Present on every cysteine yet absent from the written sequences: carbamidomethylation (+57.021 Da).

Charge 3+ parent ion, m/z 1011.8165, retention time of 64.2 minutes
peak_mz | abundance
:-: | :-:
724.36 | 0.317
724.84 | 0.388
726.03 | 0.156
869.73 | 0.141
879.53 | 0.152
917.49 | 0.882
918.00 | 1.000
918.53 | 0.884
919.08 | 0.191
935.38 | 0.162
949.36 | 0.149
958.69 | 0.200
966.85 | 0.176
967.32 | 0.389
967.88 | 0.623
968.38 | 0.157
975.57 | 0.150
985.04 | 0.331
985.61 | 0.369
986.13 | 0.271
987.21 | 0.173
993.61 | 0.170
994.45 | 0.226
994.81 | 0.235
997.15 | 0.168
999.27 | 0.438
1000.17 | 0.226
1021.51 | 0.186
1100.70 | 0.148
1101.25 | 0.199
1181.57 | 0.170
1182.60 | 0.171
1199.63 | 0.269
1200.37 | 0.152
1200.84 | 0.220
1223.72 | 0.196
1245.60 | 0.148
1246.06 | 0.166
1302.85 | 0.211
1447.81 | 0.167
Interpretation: CPATIDEEAIVPSSDPETVYNIVYHGR picked at isotope +1, possible
Peak identities:
724.36 → y12++
917.49 → y16++
967.32 → y17++
1021.51 → y8
1181.57 → b11-H2O
1199.63 → b11
1246.06 → y22++
1447.81 → y12

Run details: Source species: Arabidopsis thaliana. Recorded for this sample: strain: Col-0; material: seedlings; time: 12 days growth; extract: Strep-Tactin affinity purification of TST-AGO1 complexes. Enzymatic digestion was performed using trypsin. Fragment spectra were generated by CID and measured on Orbitrap Fusion. Expect fragment mass errors of up to 0.5 m/z.